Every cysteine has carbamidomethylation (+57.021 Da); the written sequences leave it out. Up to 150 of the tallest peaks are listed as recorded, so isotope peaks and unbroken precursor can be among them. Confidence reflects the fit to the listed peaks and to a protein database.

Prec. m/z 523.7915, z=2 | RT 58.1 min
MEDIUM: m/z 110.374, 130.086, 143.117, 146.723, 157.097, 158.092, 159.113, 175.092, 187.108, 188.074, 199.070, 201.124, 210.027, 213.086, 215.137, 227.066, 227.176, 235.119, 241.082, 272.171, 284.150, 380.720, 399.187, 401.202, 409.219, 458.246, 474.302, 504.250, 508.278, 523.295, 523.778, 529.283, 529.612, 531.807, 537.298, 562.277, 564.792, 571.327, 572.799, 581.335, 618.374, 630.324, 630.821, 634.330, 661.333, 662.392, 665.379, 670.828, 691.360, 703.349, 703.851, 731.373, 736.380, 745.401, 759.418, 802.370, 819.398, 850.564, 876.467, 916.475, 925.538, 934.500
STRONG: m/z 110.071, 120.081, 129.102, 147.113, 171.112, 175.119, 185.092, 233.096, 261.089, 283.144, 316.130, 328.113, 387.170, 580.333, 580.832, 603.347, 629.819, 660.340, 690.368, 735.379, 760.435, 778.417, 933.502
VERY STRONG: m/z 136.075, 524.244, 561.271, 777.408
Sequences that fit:
1. LGVSSELVSR | 0.99
PTMs: none; Chemical formula: C44H79N13O16; Mass error: -7.9 ppm; Bond coverage: 7 of 9; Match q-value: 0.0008; From protein: Protein mono-ADP-ribosyltransferase PARP12 (Parp12, A0A8C2LU62); Position in protein: 238-247; Stretches of unproven order: L7-S9
Assigned peaks: a(2) 143.117, y(1)-NH3 158.092, b(2) 171.112, y(1) 175.119, y(9)-H2O^2+ 458.246, y(4) 474.302, y(5) 603.347, y(6) 690.368, y(7) 777.408, y(7) iso1 778.417, y(8) 876.467, y(9)-NH3 916.475, y(9) 933.502, y(9) iso1 934.500

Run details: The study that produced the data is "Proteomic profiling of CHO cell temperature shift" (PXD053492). Taxon: Cricetulus griseus. Sample conditions: strain: CHO-K1 (monoclonal antibody producing); material: cells; medium: SFM-II; treatment: temperature shift to 31 °C. The sample was digested using trypsin. Note that the data were acquired on Orbitrap Eclipse with HCD fragmentation.